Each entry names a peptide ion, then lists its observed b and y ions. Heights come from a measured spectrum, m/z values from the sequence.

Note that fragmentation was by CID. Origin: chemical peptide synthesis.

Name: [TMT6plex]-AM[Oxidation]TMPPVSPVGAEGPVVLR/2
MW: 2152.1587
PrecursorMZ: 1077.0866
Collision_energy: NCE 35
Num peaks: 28
448.243 3 b2
486.340 1 y4
547.322 2 y11²⁺
549.290 9 b3
583.393 1 y5
640.414 18 y6
680.331 33 b4
737.425 13 y15²⁺
769.457 1 y7
840.494 1 y8
897.515 6 y9
926.987 3 y18²⁺
973.505 7 b7
996.584 8 y10
1060.537 5 b8
1093.636 17 y11
1180.668 13 y12
1256.658 1 b10
1279.737 3 y13
1376.790 11 y14
1384.717 1 b12
1473.842 100 y15
1513.759 8 b13
1570.781 2 b14
1604.883 6 y16
1705.931 4 y17
1852.966 2 y18
1979.054 2 b18

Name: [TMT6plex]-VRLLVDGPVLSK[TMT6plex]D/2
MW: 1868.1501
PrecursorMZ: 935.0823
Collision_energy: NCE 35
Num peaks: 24
485.340 2 b2
491.303 4 y2
578.335 8 y3
579.832 1 y9²⁺
598.424 1 b3
689.935 1 b11²⁺
691.419 10 y4
692.916 2 y11²⁺
711.508 2 b4
770.967 2 y12²⁺
790.487 3 y5
810.576 9 b5
868.564 12 b12²⁺
887.540 4 y6
925.603 81 b6
944.561 100 y7
982.625 2 b7
1059.588 4 y8
1158.657 2 y9
1178.746 3 b9
1271.741 1 y10
1291.830 3 b10
1378.862 2 b11
1384.825 2 y11

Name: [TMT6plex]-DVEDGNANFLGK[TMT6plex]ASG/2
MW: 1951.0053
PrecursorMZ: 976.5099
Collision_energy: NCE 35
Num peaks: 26
345.197 17 b1
444.266 10 b2
573.308 17 b3
591.366 9 y4
648.388 26 y5
688.335 100 b4
690.359 6 y12²⁺
745.357 5 b5
761.472 14 y6
859.399 12 b6
859.959 68 b12²⁺
895.478 45 b13²⁺
908.540 13 y7
930.437 19 b7
938.994 11 b14²⁺
1022.583 12 y8
1044.479 10 b8
1093.620 10 y9
1191.548 12 b9
1207.663 3 y10
1264.685 68 y11
1304.632 12 b10
1361.653 5 b11
1379.712 15 y12
1508.754 7 y13
1607.823 5 y14

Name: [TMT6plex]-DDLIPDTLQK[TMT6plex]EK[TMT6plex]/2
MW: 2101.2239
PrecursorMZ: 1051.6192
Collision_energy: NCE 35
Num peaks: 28
345.197 4 b1
376.276 4 y1
460.224 37 b2
505.318 2 y2
573.308 35 b3
602.887 11 y6²⁺
686.392 56 b4
708.927 34 y8²⁺
765.469 5 y9²⁺
799.464 1 b10²⁺
822.011 23 y10²⁺
862.576 7 y3
863.985 8 b11²⁺
879.524 24 y11²⁺
898.472 31 b6
990.635 3 y4
999.520 2 b7
1103.719 3 y5
1112.604 2 b8
1204.767 39 y6
1240.662 2 b9
1319.793 3 y7
1416.846 100 y8
1529.930 8 y9
1597.920 2 b10
1643.014 14 y10
1726.963 5 b11
1758.041 5 y11

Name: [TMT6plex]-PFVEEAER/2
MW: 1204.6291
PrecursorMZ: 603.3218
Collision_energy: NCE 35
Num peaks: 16
175.119 22 y1
304.162 5 y2
317.146 2 y5²⁺
327.223 1 b1
366.680 2 y6²⁺
375.199 63 y3
474.291 33 b2
504.241 52 y4
573.360 57 b3
633.284 20 y5
702.402 87 b4
732.352 30 y6
831.445 100 b5
879.421 15 y7
902.482 41 b6
1031.525 88 b7

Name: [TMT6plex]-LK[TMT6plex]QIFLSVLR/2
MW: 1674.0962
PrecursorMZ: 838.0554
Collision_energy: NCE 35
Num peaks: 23
288.203 3 y2
343.254 17 b1
387.271 3 y3
474.303 14 y4
544.865 52 b5²⁺
587.388 7 y5
601.407 59 b6²⁺
644.923 100 b7²⁺
666.932 38 y9²⁺
694.458 59 b8²⁺
700.512 45 b2
734.456 45 y6
751.000 69 b9²⁺
828.571 79 b3
847.540 14 y7
941.655 21 b4
975.599 24 y8
1088.723 14 b5
1201.807 21 b6
1288.839 14 b7
1332.856 28 y9
1387.908 10 b8
1500.992 52 b9

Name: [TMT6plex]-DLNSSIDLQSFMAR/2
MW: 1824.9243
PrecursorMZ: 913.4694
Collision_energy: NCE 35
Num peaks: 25
345.197 17 b1
377.197 3 y3
458.281 15 b2
524.265 3 y4
572.324 13 b3
611.297 6 y5
659.356 9 b4
739.356 5 y6
741.375 2 y13²⁺
746.388 11 b5
852.440 100 y7
859.472 13 b6
967.467 14 y8
974.499 85 b7
1080.551 7 y9
1087.583 10 b8
1167.583 12 y10
1215.642 9 b9
1254.615 16 y11
1302.674 3 b10
1368.658 14 y12
1449.742 5 b11
1481.742 13 y13
1580.783 3 b12
1651.820 5 b13

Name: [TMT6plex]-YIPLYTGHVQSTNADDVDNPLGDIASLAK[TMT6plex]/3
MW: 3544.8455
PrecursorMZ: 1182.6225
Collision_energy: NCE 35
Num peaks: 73
359.737 1 y5²⁺
376.276 24 y1
393.234 10 b1
416.279 3 y6²⁺
447.313 15 y2
473.792 13 y7²⁺
502.303 3 y8²⁺
506.318 31 b2
558.845 4 y9²⁺
560.397 15 y3
587.827 24 b8²⁺
603.370 6 b3
607.371 3 y10²⁺
637.361 24 b9²⁺
647.429 22 y4
664.393 3 y11²⁺
701.390 37 b10²⁺
716.454 24 b4
718.466 41 y5
744.906 15 b11²⁺
771.440 7 y13²⁺
795.430 7 b12²⁺
828.954 9 y14²⁺
831.550 43 y6
852.451 24 b13²⁺
879.518 28 b5
886.467 13 y15²⁺
887.970 18 b14²⁺
921.986 12 y16²⁺
945.483 49 b15²⁺
946.577 40 y7
979.007 16 y17²⁺
980.565 24 b6
1002.997 37 b16²⁺
1003.599 100 y8
1029.531 13 y18²⁺
1037.587 34 b7
1052.531 40 b17²⁺
1073.047 16 y19²⁺
1110.045 54 b18²⁺
1116.683 24 y9
1137.077 34 y20²⁺
1167.066 15 b19²⁺
1186.611 1 y21²⁺
1213.735 63 y10
1215.592 34 b20²⁺
1255.140 6 y22²⁺
1272.134 16 b21²⁺
1273.714 31 b9
1283.651 15 y23²⁺
1300.645 10 b22²⁺
1327.778 51 y11
1358.159 51 b23²⁺
1401.773 28 b10
1414.701 31 b24²⁺
1415.706 24 y25²⁺
1442.805 32 y12
1450.219 10 b25²⁺
1488.805 7 b11
1493.735 12 b26²⁺
1520.775 28 y27²⁺
1541.874 34 y13
1550.277 6 b27²⁺
1577.317 7 y28²⁺
1585.796 16 b28²⁺
1589.853 7 b12
1656.901 13 y14
1703.895 4 b13
1771.927 4 y15
1774.932 4 b14
1842.965 6 y16
1889.959 4 b15
1957.008 6 y17

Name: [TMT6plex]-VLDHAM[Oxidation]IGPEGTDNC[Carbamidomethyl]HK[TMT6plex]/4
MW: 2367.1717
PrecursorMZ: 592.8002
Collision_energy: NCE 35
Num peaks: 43
257.171 6 y2²⁺
301.483 2 y5³⁺
329.239 3 b1
337.186 5 y3²⁺
347.708 35 b4²⁺
376.276 30 y1
383.226 36 b5²⁺
394.208 21 y4²⁺
429.538 5 y9³⁺
442.323 3 b2
448.545 9 y10³⁺
451.721 5 y5²⁺
456.744 56 b6²⁺
486.240 3 y11³⁺
502.245 3 y6²⁺
513.335 64 y2
530.756 18 y7²⁺
535.252 5 y12³⁺
541.797 29 b8²⁺
557.350 39 b3
558.931 12 y13³⁺
604.617 6 y14³⁺
643.803 71 y9²⁺
654.845 14 b10²⁺
664.975 11 b16³⁺
672.314 100 y10²⁺
673.365 32 y3
683.355 6 b11²⁺
694.409 26 b4
728.856 50 y11²⁺
733.879 3 b12²⁺
765.446 9 b5
787.408 6 y4
791.393 23 b13²⁺
802.374 23 y12²⁺
837.893 5 y13²⁺
848.414 11 b14²⁺
902.435 3 y5
912.481 5 b6
928.429 6 b15²⁺
1025.565 3 b7
1060.504 2 y7
1082.587 2 b8